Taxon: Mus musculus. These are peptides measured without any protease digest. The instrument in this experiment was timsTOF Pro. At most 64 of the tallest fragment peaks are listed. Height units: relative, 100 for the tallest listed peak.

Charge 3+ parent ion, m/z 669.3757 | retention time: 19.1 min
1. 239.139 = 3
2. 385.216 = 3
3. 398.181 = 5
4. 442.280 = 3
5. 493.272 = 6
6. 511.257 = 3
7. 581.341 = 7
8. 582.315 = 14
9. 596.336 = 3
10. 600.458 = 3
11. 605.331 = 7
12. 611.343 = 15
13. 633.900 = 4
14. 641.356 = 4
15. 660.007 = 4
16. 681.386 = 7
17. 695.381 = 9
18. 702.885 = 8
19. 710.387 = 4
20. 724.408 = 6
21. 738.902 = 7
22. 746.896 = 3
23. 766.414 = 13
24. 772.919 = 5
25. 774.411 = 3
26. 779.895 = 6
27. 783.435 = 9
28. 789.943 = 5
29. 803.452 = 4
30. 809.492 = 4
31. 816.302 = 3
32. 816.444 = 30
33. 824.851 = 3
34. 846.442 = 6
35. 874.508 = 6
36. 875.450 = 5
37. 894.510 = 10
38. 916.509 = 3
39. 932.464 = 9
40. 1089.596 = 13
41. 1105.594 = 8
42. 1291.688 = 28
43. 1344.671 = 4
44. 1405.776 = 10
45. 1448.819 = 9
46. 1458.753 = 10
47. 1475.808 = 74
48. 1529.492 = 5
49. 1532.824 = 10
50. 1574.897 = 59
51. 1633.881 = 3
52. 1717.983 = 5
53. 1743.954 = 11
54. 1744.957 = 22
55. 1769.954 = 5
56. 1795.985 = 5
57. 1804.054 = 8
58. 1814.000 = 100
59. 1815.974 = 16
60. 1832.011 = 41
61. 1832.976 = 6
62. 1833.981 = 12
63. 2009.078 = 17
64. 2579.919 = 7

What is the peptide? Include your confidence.
#1 VREPVNAKPNWLAVGLSVG	0.99

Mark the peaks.
b3 +VRE 385.216, b5 +PV 581.341, b6 +N 695.381, b7 +A 766.414, b8 +K 894.510, b10 +PN 1105.594, b11 +W 1291.688, b12^2+ +L 702.885, b13 +A 1475.808, b14 +V 1574.897, b15^2+ +G 816.444, b16 +L 1744.957, b17 +S 1832.011, b17^2+ 916.509, b13-17 1458.753, b17-18 1814.000, PNW internal 398.181

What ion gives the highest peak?
The peak at m/z 1814.000 is the ion b17-18, which here means the first 17 residues (VREPVNAKPNWLAVGLS), charge 1+ after loss of water.

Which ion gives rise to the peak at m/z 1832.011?
It is b17 at m/z 1832.011: the first 17 residues (VREPVNAKPNWLAVGLS), charge 1+.